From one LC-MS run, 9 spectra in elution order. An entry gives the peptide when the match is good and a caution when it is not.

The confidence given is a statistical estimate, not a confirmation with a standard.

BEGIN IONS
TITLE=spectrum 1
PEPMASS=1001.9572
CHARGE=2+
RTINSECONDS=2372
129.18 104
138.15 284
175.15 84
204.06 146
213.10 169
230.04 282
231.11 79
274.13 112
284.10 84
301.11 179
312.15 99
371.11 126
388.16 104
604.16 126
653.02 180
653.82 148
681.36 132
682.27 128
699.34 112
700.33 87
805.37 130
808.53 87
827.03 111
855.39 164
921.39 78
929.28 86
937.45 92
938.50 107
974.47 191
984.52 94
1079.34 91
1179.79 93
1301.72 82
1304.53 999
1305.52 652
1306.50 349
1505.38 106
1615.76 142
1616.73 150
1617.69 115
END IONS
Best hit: TQASPDVPEASDSNPANFR
Confidence: strong, 90%
Lower-ranked matches: n/a
Molecular formula: C83H127N25O33; Intensity explained: 56%; Bonds covered: 6 of 18; Species: Xenopus laevis; Neutral mass: 2001.900 Da; Residues whose order the peaks leave open: T1-Q2, P5-V7, P8-D12, S13-F18
Fragment matches:
1304.53 y12
1305.52 y12+i
230.04 b2
653.02 y12(2+)
301.11 b3
213.10 b2-NH3
1616.73 y15+i
1615.76 y15
681.36 b7-H2O
805.37 y7
371.11 b4-NH3
604.16 y5 or y11(2+)
699.34 b7
388.16 b4
808.53 y15(2+)
284.10 b3-NH3
175.15 y1

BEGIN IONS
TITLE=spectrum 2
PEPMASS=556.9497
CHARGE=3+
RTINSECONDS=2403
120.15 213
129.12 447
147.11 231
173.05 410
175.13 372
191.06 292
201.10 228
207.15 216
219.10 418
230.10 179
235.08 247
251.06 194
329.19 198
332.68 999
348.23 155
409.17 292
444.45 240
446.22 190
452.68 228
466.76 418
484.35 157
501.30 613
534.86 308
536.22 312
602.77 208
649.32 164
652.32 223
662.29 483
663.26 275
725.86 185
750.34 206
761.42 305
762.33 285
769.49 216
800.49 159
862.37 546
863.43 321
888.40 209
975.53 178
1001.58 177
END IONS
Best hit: MSFVNDLTVTSNGRK
Confidence: very strong, 99%
Lower-ranked matches: n/a
Molecular formula: C70H117N21O24S; Intensity explained: 42%; Bonds covered: 9 of 14; Species: Xenopus laevis; Neutral mass: 1667.827 Da; Residues whose order the peaks leave open: N5-D6, T10-R14
Fragment matches:
862.37 y8
662.29 y6
129.12 y1-H2O
219.10 b2
863.43 y8+i
761.42 y7
191.06 a2
663.26 y6+i
147.11 y1
201.10 b2-H2O
652.32 y12(2+)
769.49 y14(2+)
120.15 imm(F)
602.77 y11(2+)
725.86 y13(2+)
975.53 y9
484.35 y13(3+)

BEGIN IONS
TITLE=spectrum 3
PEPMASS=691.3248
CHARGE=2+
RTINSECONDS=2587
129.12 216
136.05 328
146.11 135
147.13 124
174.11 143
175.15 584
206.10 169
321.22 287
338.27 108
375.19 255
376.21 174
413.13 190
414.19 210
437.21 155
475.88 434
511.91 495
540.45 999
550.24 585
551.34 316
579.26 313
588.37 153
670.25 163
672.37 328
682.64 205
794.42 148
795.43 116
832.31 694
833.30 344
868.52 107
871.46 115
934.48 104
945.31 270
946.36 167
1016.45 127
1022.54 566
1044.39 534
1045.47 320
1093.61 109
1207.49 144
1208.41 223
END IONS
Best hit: [+42.0106]-MEEREDLVYR
Confidence: very strong, 99%
Lower-ranked matches: n/a
Molecular formula: C58H92N16O21S; Intensity explained: 61%; Bonds covered: 8 of 9; Neutral mass: 1380.635 Da; Residues whose order the peaks leave open: E5-D6
Fragment matches:
540.45 y8(2+)
832.31 b6
550.24 y4
175.15 y1
1044.39 b8
475.88 y7(2+)
833.30 b6+i
136.05 imm(Y)
1045.47 b8+i
945.31 b7
1208.41 y9
414.19 b3-H2O
946.36 b7+i
437.21 y3
588.37 b4
794.42 y6
1207.49 b9
174.11 b1
146.11 a1
1016.45 a8
338.27 y2

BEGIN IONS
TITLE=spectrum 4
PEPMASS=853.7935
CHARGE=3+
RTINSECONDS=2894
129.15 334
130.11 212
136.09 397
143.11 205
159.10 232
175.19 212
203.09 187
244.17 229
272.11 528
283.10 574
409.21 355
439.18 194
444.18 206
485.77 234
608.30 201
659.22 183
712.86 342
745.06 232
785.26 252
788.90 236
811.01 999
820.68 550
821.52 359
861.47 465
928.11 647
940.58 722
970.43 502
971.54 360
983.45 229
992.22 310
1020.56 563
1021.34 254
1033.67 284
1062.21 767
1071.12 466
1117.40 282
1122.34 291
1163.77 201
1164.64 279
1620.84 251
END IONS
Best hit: AVFTTGQGASAVGLTAYVQRHPVTK
Confidence: strong, 90%
Lower-ranked matches: n/a
Molecular formula: C114H183N33O34; Intensity explained: 34%; Bonds covered: 7 of 24; Neutral mass: 2558.359 Da; Residues whose order the peaks leave open: A1-T4, G8-S10, V12-H21, P22-K25
Fragment matches:
1062.21 y21-H2O(2+)
928.11 y18(2+)
1020.56 y20(2+)
820.68 y15(2+)
1071.12 y21(2+)
136.09 imm(Y)
129.15 y1-H2O
992.22 y19(2+)
785.26 y14(2+)
983.45 y19-H2O(2+) or y19-NH3(2+)
444.18 y4
143.11 a2

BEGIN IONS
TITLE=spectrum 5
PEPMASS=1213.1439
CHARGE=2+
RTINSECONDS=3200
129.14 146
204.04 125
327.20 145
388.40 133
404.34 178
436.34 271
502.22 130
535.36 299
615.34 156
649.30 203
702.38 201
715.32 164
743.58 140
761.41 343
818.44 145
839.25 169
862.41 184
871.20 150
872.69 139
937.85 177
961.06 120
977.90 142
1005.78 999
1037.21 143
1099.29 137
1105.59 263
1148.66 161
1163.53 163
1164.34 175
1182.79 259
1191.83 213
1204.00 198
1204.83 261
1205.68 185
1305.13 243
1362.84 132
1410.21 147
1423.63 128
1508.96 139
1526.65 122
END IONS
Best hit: VASSAPEFQFGVTNKTPEFLKK
Confidence: strong, 90%
Lower-ranked matches: n/a
Molecular formula: C112H173N27O33; Intensity explained: 37%; Bonds covered: 8 of 21; Neutral mass: 2424.273 Da; Residues whose order the peaks leave open: A2-A5, P6-Q9, F10-V12, T13-K15, P17-E18, L20-K22
Fragment matches:
1005.78 y17(2+)
761.41 y6
535.36 y4
1204.00 prec-H2O(2+)
1205.68 y10
862.41 y7
1163.53 y21(2+)
129.14 y1-H2O
327.20 b4-H2O
1508.96 y13
388.40 y3

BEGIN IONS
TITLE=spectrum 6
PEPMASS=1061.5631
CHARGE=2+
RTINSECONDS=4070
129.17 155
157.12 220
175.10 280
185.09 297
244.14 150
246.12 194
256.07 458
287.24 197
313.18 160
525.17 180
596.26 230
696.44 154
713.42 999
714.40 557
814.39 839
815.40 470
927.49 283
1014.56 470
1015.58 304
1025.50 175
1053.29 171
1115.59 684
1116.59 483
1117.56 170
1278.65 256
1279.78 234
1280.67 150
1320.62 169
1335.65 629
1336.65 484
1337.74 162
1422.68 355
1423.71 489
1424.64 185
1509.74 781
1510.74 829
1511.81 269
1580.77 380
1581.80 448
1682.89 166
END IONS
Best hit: ALAANTASSGYTSITPQSILR
Confidence: very strong, 99%
Lower-ranked matches: n/a
Molecular formula: C91H152N26O32; Intensity explained: 80%; Bonds covered: 13 of 20; Neutral mass: 2121.112 Da; Residues whose order the peaks leave open: A1-L2, A4-T6, P16-L20
Fragment matches:
713.42 y6
814.39 y7
1510.74 y14+i
1509.74 y14
1115.59 y10
1335.65 y12
714.40 y6+i
1336.65 y12+i
1116.59 y10+i
815.40 y7+i
1014.56 y9
256.07 b3
1581.80 y15+i
1580.77 y15
1422.68 y13
1015.58 y9+i
185.09 b2
927.49 y8
175.10 y1
1278.65 y11
1279.78 y11+i
596.26 b7-NH3
157.12 a2
525.17 b6-NH3
1053.29 prec-NH3(2+)
696.44 y6-NH3

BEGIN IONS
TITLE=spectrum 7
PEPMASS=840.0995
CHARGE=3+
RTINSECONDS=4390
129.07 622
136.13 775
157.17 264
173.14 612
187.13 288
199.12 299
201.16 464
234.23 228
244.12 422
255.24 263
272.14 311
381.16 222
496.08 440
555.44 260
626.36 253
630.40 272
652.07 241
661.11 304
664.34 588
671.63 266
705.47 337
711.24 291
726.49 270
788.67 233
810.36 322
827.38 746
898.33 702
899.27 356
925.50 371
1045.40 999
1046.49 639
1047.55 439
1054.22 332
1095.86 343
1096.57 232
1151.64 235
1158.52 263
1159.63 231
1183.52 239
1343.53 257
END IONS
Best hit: AIVKDVLEGYNGTIFAYGQTSSGK
Confidence: strong, 90%
Lower-ranked matches: n/a
Molecular formula: C113H176N28O37; Intensity explained: 52%; Bonds covered: 8 of 23; Species: Xenopus laevis; Neutral mass: 2517.277 Da; Residues whose order the peaks leave open: A1-K4, D5-V6, L7-G9, Y10-T13, G18-K24
Fragment matches:
1045.40 y10
136.13 imm(Y)
827.38 y8
898.33 y9
1046.49 y10+i
129.07 y1-H2O
664.34 y7
925.50 b9
899.27 y9+i
1054.22 y20(2+)
187.13 y2-NH3
630.40 y12(2+) or b12(2+)
157.17 a2
255.24 b5-H2O(2+)
1158.52 y11
626.36 b6
1159.63 y11+i

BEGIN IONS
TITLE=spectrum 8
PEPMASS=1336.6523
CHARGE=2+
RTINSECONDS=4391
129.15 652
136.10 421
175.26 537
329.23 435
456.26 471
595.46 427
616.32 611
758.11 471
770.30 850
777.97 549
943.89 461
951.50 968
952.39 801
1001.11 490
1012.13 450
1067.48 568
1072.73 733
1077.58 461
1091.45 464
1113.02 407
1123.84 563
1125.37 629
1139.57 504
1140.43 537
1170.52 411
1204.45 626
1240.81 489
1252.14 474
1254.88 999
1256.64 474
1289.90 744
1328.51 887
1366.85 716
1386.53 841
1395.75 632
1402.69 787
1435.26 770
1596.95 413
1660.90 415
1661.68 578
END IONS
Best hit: LNVSDLQLETGTFDGTMAYAQNKR
Confidence: strong, 90%
Lower-ranked matches: n/a
Molecular formula: C114H182N32O40S; Intensity explained: 19%; Bonds covered: 7 of 23; Neutral mass: 2671.290 Da; Residues whose order the peaks leave open: L1-D5, L6-Q7, L8-E9, T10-G11, T12-D14, G15-Y19, A20-K23
Fragment matches:
770.30 b7
1072.73 y19(2+)
616.32 y5
175.26 y1
1139.57 y10
136.10 imm(Y)
1660.90 y15
1170.52 b11

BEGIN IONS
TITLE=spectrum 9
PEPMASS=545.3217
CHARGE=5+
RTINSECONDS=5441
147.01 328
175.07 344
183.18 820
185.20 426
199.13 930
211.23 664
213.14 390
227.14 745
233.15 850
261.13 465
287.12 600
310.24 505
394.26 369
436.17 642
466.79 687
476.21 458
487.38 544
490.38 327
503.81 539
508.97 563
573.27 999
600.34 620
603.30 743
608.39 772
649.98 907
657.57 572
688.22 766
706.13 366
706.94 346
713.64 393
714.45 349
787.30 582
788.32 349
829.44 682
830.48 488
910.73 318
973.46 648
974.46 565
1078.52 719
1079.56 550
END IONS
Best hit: KVPQPTSGKPPPPVPRKPSQLPVYK
Confidence: weak, 60%
Lower-ranked matches: n/a
Neutral mass: 2721.572 Da
Fragment matches:
227.14 b4(2+)
310.24 y2
706.13 b14(2+)
147.01 y1

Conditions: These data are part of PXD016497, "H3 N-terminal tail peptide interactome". The origin of the sample is Xenopus laevis. Proteins were cut into peptides with trypsin. Instrument: Orbitrap Fusion; fragmentation: HCD. Fragments were measured at unit resolution, so match them within 0.5 m/z.